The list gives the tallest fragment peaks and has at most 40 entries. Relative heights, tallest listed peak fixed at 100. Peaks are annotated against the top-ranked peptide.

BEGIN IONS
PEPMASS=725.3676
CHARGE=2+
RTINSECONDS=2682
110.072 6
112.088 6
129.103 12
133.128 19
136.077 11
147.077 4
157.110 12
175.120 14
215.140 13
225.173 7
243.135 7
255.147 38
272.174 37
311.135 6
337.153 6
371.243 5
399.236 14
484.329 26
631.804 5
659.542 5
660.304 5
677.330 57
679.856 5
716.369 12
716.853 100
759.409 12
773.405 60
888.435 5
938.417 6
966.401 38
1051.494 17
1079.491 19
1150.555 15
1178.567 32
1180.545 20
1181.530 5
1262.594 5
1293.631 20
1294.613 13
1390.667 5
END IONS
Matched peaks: 112.088 imm. R-NH3, 136.077 imm. Y, 157.110 y1-H2O, 175.120 y1, 215.140 int IE-CO, 243.135 int IE, 255.147 y2-NH3, 272.174 y2, 371.243 y3, 399.236 b3, 484.329 y4, 660.304 b5-NH3, 677.330 b5, 716.369 precursor-H2O²⁺, 716.853 precursor-NH3²⁺, 773.405 y6, 888.435 y7, 938.417 a7, 966.401 b7, 1051.494 y8, 1079.491 b8, 1178.567 b9, 1180.545 y9, 1293.631 y10
Potential peptides:
1) RIEYDC[Carbamidomethyl]ELVPR | 0.99
PTMs: carbamidomethylation on C6
Chemical formula: C62H100N18O20S
Intensity explained: 82%
Protein: Protein RCC2 (RCC2, Q9P258)
Organism: Homo sapiens
Neutral mass: 1448.721 Da
Order taken from the database: C6-E7

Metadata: Organism(s): Homo sapiens. Sample conditions: extract: whole proteome; method: triplex SILAC (light/medium/heavy), basic reversed-phase fractionation, Q Exactive; silac mix: light DMSO, medium lenalidomide 1 uM, heavy lenalidomide 10 uM; fraction: 20. Fragmentation: HCD.